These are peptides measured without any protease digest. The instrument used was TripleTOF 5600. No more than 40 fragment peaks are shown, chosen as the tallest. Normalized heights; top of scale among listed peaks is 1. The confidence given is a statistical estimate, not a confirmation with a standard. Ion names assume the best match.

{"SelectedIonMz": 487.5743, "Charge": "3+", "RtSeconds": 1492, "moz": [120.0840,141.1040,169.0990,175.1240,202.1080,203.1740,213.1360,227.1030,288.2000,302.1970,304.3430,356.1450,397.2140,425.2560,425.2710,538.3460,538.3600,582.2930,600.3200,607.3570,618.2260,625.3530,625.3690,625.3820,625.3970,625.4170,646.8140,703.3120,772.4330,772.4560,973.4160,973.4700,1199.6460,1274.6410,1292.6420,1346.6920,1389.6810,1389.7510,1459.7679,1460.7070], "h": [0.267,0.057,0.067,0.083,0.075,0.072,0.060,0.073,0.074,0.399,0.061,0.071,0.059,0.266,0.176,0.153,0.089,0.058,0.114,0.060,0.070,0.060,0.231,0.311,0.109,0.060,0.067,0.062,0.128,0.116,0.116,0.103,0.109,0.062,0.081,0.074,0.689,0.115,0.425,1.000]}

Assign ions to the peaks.
y2 = 288.20; y3 = 425.26; y3(2+) = 213.14; y4 = 538.35; y5 = 625.38; y6 = 772.46; y9(2+) = 582.29; y10 = 1292.64; y10(2+) = 646.81; y11 = 1389.68; b2 = 169.10; y5-18 = 607.36; y10-18 = 1274.64; a2 = 141.10; internal-PEE = 356.15

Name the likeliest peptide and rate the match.
APEEDFFSIHIR (99%)

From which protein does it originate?
NADPH oxidase 1 (NOX1, Q9Y5S8), residues 345 to 356; the same sequence is also encoded elsewhere (other genes: 1).

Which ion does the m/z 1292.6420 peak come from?
You are looking at y10 at m/z 1292.6420, which corresponds to the last 10 residues (EEDFFSIHIR), charge 1+.

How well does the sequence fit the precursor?
The calculated m/z comes out at 487.5771, for an error of -5.8 ppm.